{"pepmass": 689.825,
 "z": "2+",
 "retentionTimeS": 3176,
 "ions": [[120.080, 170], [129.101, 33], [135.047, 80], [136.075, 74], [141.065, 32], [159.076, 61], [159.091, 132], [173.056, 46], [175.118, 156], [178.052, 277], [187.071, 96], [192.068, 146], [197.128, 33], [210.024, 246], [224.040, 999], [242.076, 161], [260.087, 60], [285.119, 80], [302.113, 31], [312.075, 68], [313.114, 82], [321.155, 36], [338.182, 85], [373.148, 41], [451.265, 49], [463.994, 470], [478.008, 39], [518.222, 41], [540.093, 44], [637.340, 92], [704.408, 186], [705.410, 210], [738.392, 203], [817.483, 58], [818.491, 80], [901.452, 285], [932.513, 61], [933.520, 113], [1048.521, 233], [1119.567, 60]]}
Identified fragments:
| m/z | ion |
|---|---|
| 175.118 | y1 +R |
| 338.182 | y2 +Y |
| 451.265 | y3 +L |
| 637.340 | y4 +W |
| 738.392 | y5 +T |
| 901.452 | y6 +Y |
| 1048.521 | y7 +F |
| 1119.567 | y8 +A |
| 173.056 | b2 +GD |
| 260.087 | b3 +S |
| 321.155 | y2-NH3 |
| 242.076 | b3-H2O |
| 313.114 | b4-H2O |
| 120.080 | immonium F |
| 136.075 | immonium Y |
| 159.091 | immonium W |
Proposed peptide: GDSAFYTWLYR (99%)
Modified residues: none
Formula: C66H87N15O18
Calculated mass: 1377.6354 Da
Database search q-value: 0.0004
Residues the ladder does not order: G1-D2

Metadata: Digestion was done with trypsin. These spectra were measured on Q Exactive HF.